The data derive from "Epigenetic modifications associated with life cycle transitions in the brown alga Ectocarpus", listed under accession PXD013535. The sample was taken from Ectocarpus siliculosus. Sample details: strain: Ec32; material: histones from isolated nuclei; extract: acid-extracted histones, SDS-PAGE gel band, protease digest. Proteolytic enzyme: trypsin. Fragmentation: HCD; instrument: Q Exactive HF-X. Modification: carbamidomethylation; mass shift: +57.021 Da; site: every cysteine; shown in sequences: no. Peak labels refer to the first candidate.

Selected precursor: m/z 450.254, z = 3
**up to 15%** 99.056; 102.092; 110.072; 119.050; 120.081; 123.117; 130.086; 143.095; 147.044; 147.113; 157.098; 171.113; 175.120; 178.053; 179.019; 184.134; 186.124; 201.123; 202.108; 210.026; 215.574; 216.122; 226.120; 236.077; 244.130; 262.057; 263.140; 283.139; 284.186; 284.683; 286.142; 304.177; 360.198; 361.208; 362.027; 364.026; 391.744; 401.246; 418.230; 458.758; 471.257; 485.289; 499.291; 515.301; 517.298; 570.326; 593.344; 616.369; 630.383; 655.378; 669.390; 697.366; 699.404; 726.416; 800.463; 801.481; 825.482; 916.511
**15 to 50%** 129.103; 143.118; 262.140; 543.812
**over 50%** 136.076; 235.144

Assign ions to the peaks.
y1 +K (147.113), y2 +D (262.140), y3 +V (361.208), y4 +G (418.230), y5 +V (517.298), y6 +V (616.369), y8 +GK (801.481), y8(2+) (401.246), y9 +D (916.511), y9(2+) (458.758), y10(2+) +L (515.301), y11(2+) +G (543.812), y12(2+) +V (593.344), b2 +YV (263.140), y1-18 (129.103), y1-17 (130.086), y2-18 (244.130), y5-18 (499.291), a2 (235.144), internal-GL-28 (143.118), internal-VG (157.098), internal-GL (171.113), internal-GK (186.124), internal-GLD (286.142), imm Y (136.076)

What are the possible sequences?
YVGLDGKVVGVDK [99%]

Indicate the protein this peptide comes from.
transketolase (Esi_0002_0327, D7FQF5), residues 688 to 700.

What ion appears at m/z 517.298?
m/z 517.298 is labelled y5, which refers to the last 5 residues (VGVDK), charge 1+.

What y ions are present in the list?
y1, y2, y3, y4, y5, y6, y8, y9, y10, y11 and y12.

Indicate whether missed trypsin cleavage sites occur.
1, namely after K7.